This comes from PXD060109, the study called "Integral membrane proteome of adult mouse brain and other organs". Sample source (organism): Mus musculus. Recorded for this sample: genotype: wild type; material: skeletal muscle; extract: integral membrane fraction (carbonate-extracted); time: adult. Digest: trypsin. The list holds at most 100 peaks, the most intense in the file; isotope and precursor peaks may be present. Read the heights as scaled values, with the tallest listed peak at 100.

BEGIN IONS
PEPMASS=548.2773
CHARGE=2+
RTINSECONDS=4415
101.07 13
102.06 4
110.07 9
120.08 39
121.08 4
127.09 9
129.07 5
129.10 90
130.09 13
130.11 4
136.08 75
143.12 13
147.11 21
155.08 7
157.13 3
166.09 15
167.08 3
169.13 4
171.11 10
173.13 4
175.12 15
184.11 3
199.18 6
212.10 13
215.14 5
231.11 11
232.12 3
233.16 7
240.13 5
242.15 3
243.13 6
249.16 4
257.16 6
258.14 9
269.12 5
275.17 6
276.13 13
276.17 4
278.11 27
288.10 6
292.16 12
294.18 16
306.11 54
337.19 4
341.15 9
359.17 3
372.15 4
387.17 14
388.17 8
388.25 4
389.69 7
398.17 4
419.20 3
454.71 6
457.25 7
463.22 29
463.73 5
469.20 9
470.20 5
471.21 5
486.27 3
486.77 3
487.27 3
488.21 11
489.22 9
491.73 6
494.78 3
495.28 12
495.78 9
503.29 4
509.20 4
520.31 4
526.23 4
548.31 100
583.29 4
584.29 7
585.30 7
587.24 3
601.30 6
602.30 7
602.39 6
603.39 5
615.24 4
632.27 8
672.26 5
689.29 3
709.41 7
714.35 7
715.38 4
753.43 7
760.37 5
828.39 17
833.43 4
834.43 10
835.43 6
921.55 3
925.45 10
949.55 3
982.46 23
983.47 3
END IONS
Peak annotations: 166.09 = y1 +F, 294.18 = y2 +K, 457.25 = y3 +Y, 714.35 = y5 +EQ, 828.39 = y6 +N, 925.45 = y7 +P, 463.22 = y7(2+), 982.46 = y8 +G, 491.73 = y8(2+), 171.11 = b2 +LG, 454.71 = y7-NH3(2+), 143.12 = a2, 269.12 = GPN internal, 341.15 = PNE internal, 372.15 = NEQ internal, 398.17 = GPNE internal, 632.27 = PNEQY internal, 760.37 = PNEQYK internal, 101.07 = Imm-Q, 102.06 = Imm-E, 120.08 = Imm-F, 136.08 = Imm-Y, 121.08 = Imm-F M+1, 463.73 = y7(2+) M+1
Interpretation: LGPNEQYKF
Estimated probability: 99%
PTMs: none; Chemical formula: C51H74N12O15; Monoisotopic mass: 1094.5397 Da; Precursor error: +0.4 ppm; Share of listed intensity explained: 32%; Cleavages seen: 7 of 8; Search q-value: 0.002; Neutral mass: 1094.540 Da; Cleavage: one end was not made by the enzyme; Residues whose order the peaks leave open: E5-Q6